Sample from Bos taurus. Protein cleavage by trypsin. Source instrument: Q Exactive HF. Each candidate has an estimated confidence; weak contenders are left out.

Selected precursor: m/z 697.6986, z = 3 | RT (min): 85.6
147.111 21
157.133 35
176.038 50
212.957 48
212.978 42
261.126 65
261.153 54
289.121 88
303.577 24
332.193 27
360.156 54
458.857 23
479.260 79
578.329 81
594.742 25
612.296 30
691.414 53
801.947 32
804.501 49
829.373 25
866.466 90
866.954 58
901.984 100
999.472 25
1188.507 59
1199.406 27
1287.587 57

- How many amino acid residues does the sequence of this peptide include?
  Number of residues: 18.

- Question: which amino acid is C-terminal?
  K, lysine.

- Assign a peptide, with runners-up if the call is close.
  (+27.99)-M(+15.99)LAEDELRDAVLLVFANK
Certainty: strong, 90%

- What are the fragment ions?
  147.111 [y_1], 176.038 [b_1], 261.126 [a_2], 261.153 [y_2], 289.121 [b_2], 332.193 [y_3], 360.156 [b_3], 479.260 [y_4], 578.329 [y_5], 691.414 [y_6], 801.947 [y_14(2+)], 804.501 [y_7], 866.466 [y_15(2+)], 901.984 [y_16(2+)], 1188.507 [b_10], 1287.587 [b_11]

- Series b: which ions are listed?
  b1, b2, b3, b10 and b11.

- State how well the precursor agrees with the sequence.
  Calc. m/z 697.6979, error +1.0 ppm.

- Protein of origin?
  ADP-ribosylation factor 1 (ARF1, P84080), residues 110 to 127; number of other genes with the same peptide: 1.

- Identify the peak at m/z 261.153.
  The identity of the m/z 261.153 peak is y_2: the last 2 residues (NK), charge 1+.